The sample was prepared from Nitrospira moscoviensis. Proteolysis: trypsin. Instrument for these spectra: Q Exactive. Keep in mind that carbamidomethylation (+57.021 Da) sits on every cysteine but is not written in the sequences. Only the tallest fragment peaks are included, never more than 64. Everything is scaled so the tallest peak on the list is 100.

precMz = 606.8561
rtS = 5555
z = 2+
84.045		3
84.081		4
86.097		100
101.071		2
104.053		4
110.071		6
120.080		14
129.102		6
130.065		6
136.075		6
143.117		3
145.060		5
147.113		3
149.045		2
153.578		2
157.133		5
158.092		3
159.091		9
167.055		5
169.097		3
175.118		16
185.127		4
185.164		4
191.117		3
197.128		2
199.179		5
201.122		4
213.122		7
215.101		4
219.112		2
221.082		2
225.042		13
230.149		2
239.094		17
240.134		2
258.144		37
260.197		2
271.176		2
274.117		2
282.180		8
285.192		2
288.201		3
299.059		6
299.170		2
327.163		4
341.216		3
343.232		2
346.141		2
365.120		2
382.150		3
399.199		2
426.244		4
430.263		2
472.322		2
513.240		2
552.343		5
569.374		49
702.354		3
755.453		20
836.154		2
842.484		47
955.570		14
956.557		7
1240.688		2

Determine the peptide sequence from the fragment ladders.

The precursor, m/z 606.8561 with charge state 2+, has neutral mass 1211.698 Da.

y series, C-terminal residue first, counted from water plus a proton (19.018):
y1 175.118: +156.100 = R
y2 288.201: +113.083 = L/I
y4 472.322: +184.121 = tentatively A + L/I, order unknown
y5 569.374: +97.052 = P
y6 755.453: +186.079 = W
y7 842.484: +87.031 = S
y8 955.570: +113.086 = L/I
From: last y ion; to: whole peptide (MH+); difference: 257.13 = tentatively A + W, or E + K, or R + T, order unknown

For the b series, read from the N-terminus and start from a proton (1.007):
b2 145.060: +144.053 = tentatively G + S, order unknown
b3 258.144: +113.084 = L/I

So far the sequence reads (144.053 Da)LLSWP(184.121 Da)LR, with masses in place of the unread parts. L stands for leucine or isoleucine, which have the same mass.

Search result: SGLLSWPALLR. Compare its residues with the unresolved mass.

SG weighs 144.053, for the gap of 144.053.
AL weighs 184.121, for the gap of 184.121.
Whole peptide: calculated 1211.703 Da, measured 1211.698.

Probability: 99%
Annotated peaks: 175.118 -> y1, 288.201 -> y2, 472.322 -> y4, 569.374 -> y5, 285.192 -> y5(2+), 755.453 -> y6, 842.484 -> y7, 955.570 -> y8, 145.060 -> b2, 258.144 -> b3, 158.092 -> y1-NH3, 271.176 -> y2-NH3, 552.343 -> y5-NH3, 240.134 -> b3-H2O, 230.149 -> a3, 157.133 -> int AL-CO, 169.097 -> int PA, 185.127 -> int AL, 201.122 -> int LS, 274.117 -> int SW, 282.180 -> int PAL, 86.097 -> Imm-L/I, 159.091 -> Imm-W